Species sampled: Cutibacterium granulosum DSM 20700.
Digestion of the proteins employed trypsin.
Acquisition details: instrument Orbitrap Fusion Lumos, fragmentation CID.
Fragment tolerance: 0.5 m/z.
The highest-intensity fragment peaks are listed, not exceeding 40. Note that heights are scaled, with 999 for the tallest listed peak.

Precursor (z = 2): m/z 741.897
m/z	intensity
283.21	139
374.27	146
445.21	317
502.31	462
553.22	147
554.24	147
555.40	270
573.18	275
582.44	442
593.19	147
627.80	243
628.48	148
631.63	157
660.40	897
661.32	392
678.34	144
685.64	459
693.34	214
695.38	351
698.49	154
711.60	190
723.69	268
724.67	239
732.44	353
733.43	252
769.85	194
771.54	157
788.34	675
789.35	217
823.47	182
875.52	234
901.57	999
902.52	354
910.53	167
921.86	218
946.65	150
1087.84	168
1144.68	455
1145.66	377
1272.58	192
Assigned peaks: 374.27 -> y3 +AQR, 445.21 -> y4 +A, 502.31 -> y5 +G, 573.18 -> y6 +A, 660.40 -> y7 +S, 788.34 -> y8 +Q, 901.57 -> y9 +L, 1144.68 -> y11 +GW, 1272.58 -> y12 +Q, 685.64 -> y13^2+ +P, 582.44 -> b5, 695.38 -> b6 +L, 823.47 -> b7 +Q, 910.53 -> b8 +S, 555.40 -> y6-18, 678.34 -> b6-17, 732.44 -> precursor-18^2+, 661.32 -> y7 isotope, 789.35 -> y8 isotope, 902.52 -> y9 isotope, 1145.66 -> y11 isotope
Candidate: LPQGWLQSAGAAQR 0.99
PTMs: none
Chemical formula: C65H103N21O19
Intensity explained: 69%
Bond coverage: 10 of 13
Precursor neutral mass: 1481.779 Da